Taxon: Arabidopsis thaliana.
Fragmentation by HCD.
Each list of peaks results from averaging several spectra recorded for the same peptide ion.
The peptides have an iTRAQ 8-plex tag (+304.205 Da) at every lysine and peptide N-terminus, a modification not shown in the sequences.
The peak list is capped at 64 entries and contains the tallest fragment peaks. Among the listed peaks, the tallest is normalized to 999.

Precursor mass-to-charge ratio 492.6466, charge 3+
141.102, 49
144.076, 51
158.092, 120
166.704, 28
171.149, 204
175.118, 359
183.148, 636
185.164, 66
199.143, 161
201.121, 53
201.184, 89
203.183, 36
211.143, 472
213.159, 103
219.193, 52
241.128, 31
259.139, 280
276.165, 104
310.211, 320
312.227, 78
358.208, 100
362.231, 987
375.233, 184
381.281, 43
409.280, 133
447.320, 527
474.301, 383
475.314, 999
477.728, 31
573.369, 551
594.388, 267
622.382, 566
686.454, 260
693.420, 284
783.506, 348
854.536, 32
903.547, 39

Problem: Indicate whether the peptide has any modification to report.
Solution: None.

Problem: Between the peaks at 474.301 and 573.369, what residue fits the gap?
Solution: Subtraction gives 99.068, which matches the residue mass of valine (V) (99.068).

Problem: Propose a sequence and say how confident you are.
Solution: GLFAPLVVVTR
Confidence: 99%

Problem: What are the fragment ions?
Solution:
* 475.314 = b2
* 362.231 = b1
* 183.148 = internal-PL-CO
* 622.382 = b3
* 573.369 = y5
* 447.320 = a2
* 211.143 = internal-PL
* 474.301 = y4
* 175.118 = y1
* 783.506 = y7
* 310.211 = internal-PLV
* 693.420 = b4
* 259.139 = y2-NH3
* 594.388 = a3
* 686.454 = y6
* 171.149 = internal-VV-CO
* 375.233 = y3
* 199.143 = internal-VV
* 409.280 = internal-PLVV
* 158.092 = y1-NH3
* 276.165 = y2
* 213.159 = internal-LV
* 358.208 = y3-NH3
* 312.227 = internal-LVV
* 185.164 = internal-LV-CO
* 201.121 = internal-VT
* 903.547 = b6
* 854.536 = y8

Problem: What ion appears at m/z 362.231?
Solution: The identity of the m/z 362.231 peak is b1: the first residue (G), charge 1+.

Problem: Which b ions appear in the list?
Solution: b1, b2, b3, b4 and b6.

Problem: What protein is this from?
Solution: Protein PROTON GRADIENT REGULATION 5, chloroplastic (PGR5, Q9SL05), residues 68 to 78.